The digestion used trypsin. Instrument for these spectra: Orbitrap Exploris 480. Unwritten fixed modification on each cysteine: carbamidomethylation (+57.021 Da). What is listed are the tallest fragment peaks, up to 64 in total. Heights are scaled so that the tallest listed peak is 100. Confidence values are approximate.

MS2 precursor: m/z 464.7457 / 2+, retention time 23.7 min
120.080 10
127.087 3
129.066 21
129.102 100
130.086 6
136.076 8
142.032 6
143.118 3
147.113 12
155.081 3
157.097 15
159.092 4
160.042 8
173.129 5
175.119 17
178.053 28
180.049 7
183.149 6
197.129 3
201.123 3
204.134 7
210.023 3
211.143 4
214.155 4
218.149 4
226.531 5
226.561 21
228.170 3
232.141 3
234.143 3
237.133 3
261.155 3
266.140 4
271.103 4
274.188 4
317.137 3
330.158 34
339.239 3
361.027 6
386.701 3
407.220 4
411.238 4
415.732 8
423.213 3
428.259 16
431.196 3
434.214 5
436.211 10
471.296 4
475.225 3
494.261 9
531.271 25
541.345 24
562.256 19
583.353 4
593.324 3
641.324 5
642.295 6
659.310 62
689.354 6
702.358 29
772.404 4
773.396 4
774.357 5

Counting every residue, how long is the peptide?
It has 9 residues.

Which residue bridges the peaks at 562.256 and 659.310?
That is a gap of 97.054, so it matches proline (P) (residue mass 97.053).

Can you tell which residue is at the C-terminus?
Arginine, i.e. R.

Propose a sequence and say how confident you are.
GVLPSNEGR (prob. 99%)

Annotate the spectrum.
* 129.102 = a2
* 157.097 = b2
* 175.119 = y1
* 183.149 = int(LP-28)
* 211.143 = int(LP)
* 232.141 = y2
* 330.158 = y6(2+)
* 386.701 = y7(2+)
* 475.225 = y4
* 562.256 = y5
* 659.310 = y6

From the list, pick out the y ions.
y1, y2, y4, y5, y6 and y7.

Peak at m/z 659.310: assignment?
The peak at m/z 659.310 comes from y6, that is, the last 6 residues (PSNEGR), charge 1+.